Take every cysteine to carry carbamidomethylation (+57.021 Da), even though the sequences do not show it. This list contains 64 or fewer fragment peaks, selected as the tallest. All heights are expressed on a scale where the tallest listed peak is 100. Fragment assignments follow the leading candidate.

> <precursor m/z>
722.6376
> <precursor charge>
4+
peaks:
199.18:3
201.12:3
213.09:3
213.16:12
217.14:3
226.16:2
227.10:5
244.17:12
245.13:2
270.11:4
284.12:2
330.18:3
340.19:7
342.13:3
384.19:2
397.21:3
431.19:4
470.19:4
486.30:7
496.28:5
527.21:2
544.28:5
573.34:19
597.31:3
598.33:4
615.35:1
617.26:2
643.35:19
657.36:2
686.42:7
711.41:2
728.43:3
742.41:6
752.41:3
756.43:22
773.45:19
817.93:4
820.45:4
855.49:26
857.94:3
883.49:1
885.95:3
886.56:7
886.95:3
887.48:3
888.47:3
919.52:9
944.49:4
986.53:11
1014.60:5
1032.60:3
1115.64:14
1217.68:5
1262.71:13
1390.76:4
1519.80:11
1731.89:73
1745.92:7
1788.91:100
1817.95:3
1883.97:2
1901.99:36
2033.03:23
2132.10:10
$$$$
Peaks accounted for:
* 201.12 = internal LS
* 213.09 = internal PD
* 213.16 = b(2)
* 217.14 = internal ML-CO
* 226.16 = y(2)-H2O
* 227.10 = internal PE
* 244.17 = y(2)
* 245.13 = internal ML
* 270.11 = internal GPD
* 284.12 = internal GPE
* 330.18 = internal SGGK
* 340.19 = internal PEL
* 342.13 = internal PDE
* 397.21 = internal GPEL
* 431.19 = internal FGPE
* 470.19 = internal PDEQ
* 486.30 = y(5)
* 573.34 = y(6)
* 615.35 = a(6)
* 617.26 = internal PDEQF
* 643.35 = b(6)
* 686.42 = y(7)
* 728.43 = a(7)
* 756.43 = b(7)
* 773.45 = y(8)
* 817.93 = y(15)(2+)
* 855.49 = b(8)
* 857.94 = y(16)-NH3(2+)
* 885.95 = y(17)-H2O(2+)
* 986.53 = b(9)
* 1014.60 = y(10)
* 1115.64 = y(11)
* 1262.71 = y(12)
* 1390.76 = y(13)
* 1519.80 = y(14)
* 1731.89 = y(16)
* 1788.91 = y(17)
* 1883.97 = y(18)-H2O
* 1901.99 = y(18)
* 2033.03 = y(19)
* 2132.10 = y(20)
Peptide matches:
1. VIFGPELVMLGPDEQFTQLSISGGKPK (0.99)
Elemental formula: C132H211N31O39S
Calculated mass: 2886.5201 Da
Precursor error: +0.4 ppm
Share of listed intensity explained: 85%
Backbone bonds with an ion: 18 of 26
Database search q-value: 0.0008
Residues whose order the peaks leave open: V1-I2, F3-E6, Q18-L19, G23-K25, P26-K27

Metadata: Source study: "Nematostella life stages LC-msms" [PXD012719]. The origin of the sample is Nematostella vectensis. Digestion of the proteins employed trypsin. Spectra from Q Exactive. Peaks come from MaxQuant's processed lists, in which most multiply charged fragments are given as 1+.